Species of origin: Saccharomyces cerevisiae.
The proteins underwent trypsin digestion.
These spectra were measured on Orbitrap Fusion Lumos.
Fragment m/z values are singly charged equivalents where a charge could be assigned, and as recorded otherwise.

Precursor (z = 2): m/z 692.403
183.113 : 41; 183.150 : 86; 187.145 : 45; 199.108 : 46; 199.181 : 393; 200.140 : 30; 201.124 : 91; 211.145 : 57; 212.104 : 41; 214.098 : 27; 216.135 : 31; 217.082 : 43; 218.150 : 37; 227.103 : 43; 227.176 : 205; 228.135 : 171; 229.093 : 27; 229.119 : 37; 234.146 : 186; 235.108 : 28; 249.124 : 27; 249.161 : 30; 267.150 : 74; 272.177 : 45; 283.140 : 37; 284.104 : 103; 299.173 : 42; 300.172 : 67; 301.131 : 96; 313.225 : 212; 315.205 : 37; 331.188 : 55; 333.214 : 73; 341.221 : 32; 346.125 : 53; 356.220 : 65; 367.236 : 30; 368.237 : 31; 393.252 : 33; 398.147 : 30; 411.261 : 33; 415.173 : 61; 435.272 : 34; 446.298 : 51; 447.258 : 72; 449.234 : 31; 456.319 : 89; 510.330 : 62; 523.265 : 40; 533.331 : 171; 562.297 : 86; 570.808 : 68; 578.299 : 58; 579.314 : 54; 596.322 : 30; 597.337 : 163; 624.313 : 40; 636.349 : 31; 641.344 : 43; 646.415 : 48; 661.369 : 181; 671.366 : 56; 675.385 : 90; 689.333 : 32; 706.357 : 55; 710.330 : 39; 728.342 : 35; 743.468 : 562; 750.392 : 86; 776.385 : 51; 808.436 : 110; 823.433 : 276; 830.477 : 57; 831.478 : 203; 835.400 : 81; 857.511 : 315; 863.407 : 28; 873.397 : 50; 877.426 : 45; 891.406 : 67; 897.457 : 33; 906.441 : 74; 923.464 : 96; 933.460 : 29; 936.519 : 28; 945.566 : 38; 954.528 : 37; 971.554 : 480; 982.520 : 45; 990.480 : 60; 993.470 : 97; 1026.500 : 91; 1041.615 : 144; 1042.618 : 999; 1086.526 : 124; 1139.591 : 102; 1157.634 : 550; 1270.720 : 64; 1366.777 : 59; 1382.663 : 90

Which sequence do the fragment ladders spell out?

The neutral mass of the precursor (m/z 692.403, 2+) is 1382.791 Da.

y-ion ladder, read starting at the C-terminus, from H2O plus a proton (19.018):
y2 234.146: +215.128 = possibly K + S
y3 333.214: +99.068 = V
y4 446.298: +113.084 = L/I
y5 533.331: +87.033 = S
y6 646.415: +113.084 = L/I
y7 743.468: +97.053 = P
y8 857.511: +114.043 = N
y9 971.554: +114.043 = N
y10 1157.634: +186.080 = W
y11 1270.720: +113.086 = L/I
Remaining mass between the last y ion and MH+: 113.08 = L/I

From the N-terminus, the b series, with one proton (1.007) as its origin:
b2 227.176: +226.169 = perhaps L/I + L/I
b? 641.344: +414.168 = a gap, left open

What the steps support is LLWNNPLSLV{215.128}; they leave the rest open. Read L as L or I.

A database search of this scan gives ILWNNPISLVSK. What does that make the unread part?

- SK: calculated 215.127, observed 215.128
Its calculated mass is 1382.792 Da, and the precursor gives 1382.791.

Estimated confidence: secure, 99%
Interpreted peaks: 234.146 = y2, 333.214 = y3, 446.298 = y4, 533.331 = y5, 646.415 = y6, 743.468 = y7, 857.511 = y8, 971.554 = y9, 1157.634 = y10, 1270.720 = y11, 227.176 = b2, 641.344 = b5, 216.135 = y2-H2O, 315.205 = y3-H2O, 954.528 = y9-NH3, 570.808 = y10-NH3²⁺, 624.313 = b5-NH3, 199.181 = a2, 411.261 = internal-PISL, 415.173 = internal-WNN, 510.330 = internal-PISLV